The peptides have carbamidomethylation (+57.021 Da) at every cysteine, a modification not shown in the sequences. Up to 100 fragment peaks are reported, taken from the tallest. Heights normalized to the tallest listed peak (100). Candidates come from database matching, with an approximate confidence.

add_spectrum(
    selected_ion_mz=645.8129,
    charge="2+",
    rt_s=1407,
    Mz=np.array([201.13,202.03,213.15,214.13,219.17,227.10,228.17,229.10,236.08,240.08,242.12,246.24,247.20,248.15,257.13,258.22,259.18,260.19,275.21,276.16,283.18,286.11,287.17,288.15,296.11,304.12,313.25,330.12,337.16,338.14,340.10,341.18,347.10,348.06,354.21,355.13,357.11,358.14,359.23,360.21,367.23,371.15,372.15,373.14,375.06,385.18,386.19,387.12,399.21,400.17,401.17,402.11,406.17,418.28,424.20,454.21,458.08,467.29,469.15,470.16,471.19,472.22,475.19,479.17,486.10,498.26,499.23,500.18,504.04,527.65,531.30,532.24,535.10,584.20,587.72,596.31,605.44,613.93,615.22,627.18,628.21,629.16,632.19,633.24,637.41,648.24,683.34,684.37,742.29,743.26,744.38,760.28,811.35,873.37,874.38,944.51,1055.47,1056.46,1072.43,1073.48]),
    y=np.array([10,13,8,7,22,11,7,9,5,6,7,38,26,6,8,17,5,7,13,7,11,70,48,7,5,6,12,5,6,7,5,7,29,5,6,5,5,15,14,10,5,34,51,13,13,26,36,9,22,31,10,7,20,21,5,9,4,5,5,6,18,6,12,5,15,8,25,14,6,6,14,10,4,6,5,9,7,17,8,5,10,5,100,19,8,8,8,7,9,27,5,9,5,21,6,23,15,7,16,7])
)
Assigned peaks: y5 = 632.19 | b4-H2O = 400.17 | b3 = 347.10 | y6-NH3 = 743.26 | y8 = 944.51 | b2 = 219.17 | b4 = 418.28 | y7 = 873.37 | y3 = 406.17 | y5 13C = 633.24 | y9 = 1072.43 | y9-NH3 = 1055.47 | b5 = 531.30 | y2 = 275.21 | b2-H2O = 201.13 | y6-H2O = 742.29 | y6 = 760.28 | y5-NH3 = 615.22 | y2-H2O = 257.13 | y9-NH3 13C = 1056.46 | y9 13C = 1073.48 | y7 13C = 874.38 | y6-NH3 13C = 744.38 | b3-NH3 = 330.12 | y4 = 535.10
Plausible peptides:
- AM[Oxidation]QALQPEMQK (0.99)
PTMs: oxidation on M2
Calculated mass: 1289.6108 Da
Precursor error: +0.4 ppm
Share of listed intensity explained: 33%
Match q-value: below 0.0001
Organism: Bacillus subtilis

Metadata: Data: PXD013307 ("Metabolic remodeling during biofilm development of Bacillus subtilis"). The sample was taken from Bacillus subtilis subsp. subtilis NCIB 3610 = ATCC 6051 = DSM 10. For digestion, trypsin was used. The fragments were produced by HCD. MS2 resolution: low (0.5 m/z tolerance).